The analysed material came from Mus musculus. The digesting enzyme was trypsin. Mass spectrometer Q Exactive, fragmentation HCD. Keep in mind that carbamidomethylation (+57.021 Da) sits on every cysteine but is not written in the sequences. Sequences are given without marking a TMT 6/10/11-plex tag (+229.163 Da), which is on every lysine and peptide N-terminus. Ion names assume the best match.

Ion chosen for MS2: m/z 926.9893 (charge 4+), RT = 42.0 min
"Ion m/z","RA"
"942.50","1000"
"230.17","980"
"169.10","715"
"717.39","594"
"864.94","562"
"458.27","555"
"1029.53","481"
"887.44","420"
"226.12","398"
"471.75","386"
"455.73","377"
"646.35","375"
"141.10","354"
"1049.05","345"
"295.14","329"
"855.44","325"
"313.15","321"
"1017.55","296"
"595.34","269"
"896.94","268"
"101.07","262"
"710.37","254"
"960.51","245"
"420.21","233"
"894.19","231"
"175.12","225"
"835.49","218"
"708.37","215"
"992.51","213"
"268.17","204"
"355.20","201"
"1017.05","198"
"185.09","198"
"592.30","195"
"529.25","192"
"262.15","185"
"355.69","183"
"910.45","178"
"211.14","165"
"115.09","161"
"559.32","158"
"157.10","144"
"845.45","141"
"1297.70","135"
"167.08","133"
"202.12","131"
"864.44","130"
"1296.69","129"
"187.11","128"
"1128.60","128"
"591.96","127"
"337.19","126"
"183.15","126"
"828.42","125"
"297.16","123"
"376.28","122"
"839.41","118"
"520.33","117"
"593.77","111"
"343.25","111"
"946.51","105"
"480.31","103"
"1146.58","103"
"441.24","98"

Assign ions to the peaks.
101.07 [imm(Q)]; 141.10 [int(PA-CO)]; 157.10 [int(PS-CO)]; 167.08 [int(PS-H2O)]; 169.10 [int(PA)]; 175.12 [y_1]; 183.15 [int(PL-CO)]; 185.09 [int(PS)]; 187.11 [int(VS)]; 211.14 [int(PL)]; 226.12 [int(QP)]; 230.17 [intact tag]; 262.15 [y_2]; 268.17 [int(PAV)]; 295.14 [int(PSQ-H2O)]; 297.16 [int(QPA)]; 313.15 [int(PSQ)]; 343.25 [b_1]; 355.20 [int(PAVS)]; 355.69 [b_4++]; 420.21 [b_5++]; 441.24 [y_4-NH3]; 455.73 [b_6++]; 458.27 [y_4]; 471.75 [y_9++]; 480.31 [b_2]; 529.25 [b_7++]; 559.32 [y_5]; 591.96 [b_11+++]; 592.30 [b_11+++ isotope]; 593.77 [b_8++]; 595.34 [b_3]; 646.35 [y_6]; 710.37 [b_4]; 717.39 [y_7]; 828.42 [y_8-NH3]; 839.41 [b_5]; 845.45 [y_8]; 887.44 [b_11++]; 910.45 [b_6]; 942.50 [y_9]; 992.51 [b_13++]; 1029.53 [y_10]; 1049.05 [b_14++]; 1128.60 [y_11]; 1296.69 [y_13]; 1297.70 [y_13 isotope]

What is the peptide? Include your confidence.
1. LHDDEAM(ox)ETEKPLLPSQPAVSPQASTPVSR (0.99)

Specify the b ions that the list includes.
b1, b2, b3, b4, b5, b6, b7, b8, b11, b13 and b14.

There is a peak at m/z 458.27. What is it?
You are looking at y_4 at m/z 458.27, which corresponds to the last 4 residues (PVSR), charge 1+.

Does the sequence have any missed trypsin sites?
No missed sites.